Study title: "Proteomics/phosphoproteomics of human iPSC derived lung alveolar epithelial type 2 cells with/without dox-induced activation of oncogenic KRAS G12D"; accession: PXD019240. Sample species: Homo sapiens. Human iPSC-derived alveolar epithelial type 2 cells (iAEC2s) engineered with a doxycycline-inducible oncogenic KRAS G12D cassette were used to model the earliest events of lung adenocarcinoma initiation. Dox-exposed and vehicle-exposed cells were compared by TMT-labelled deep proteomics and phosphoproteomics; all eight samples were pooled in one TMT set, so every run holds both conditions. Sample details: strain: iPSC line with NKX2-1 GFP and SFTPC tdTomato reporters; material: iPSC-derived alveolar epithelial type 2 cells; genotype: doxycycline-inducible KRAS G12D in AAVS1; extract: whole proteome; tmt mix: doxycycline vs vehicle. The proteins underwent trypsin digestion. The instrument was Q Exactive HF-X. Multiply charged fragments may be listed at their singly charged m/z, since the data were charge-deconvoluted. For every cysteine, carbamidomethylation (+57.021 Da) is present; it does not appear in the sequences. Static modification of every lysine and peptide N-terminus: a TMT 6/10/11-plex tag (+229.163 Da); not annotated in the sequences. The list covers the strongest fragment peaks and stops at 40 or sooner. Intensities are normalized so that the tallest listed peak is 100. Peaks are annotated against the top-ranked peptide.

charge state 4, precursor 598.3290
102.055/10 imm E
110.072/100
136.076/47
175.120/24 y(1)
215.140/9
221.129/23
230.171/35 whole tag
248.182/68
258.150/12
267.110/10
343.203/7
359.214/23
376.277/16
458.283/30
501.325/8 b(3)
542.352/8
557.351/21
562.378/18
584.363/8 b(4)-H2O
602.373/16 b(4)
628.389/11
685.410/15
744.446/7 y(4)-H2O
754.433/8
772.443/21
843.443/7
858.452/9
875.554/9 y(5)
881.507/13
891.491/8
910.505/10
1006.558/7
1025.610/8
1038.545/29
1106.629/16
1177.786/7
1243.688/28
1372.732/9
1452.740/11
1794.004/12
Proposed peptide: LASTIADNQEQDLEKTR, 0.90
Modifications: only the fixed ones
Intensity explained: 16%
Cleavages seen: 4 of 16
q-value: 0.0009
From protein: Sperm-associated antigen 5 (SPAG5, Q96R06)
Location: 852-868
Taxon: Homo sapiens
Residues whose order the peaks leave open: L1-S3, I5-D12, L13-T16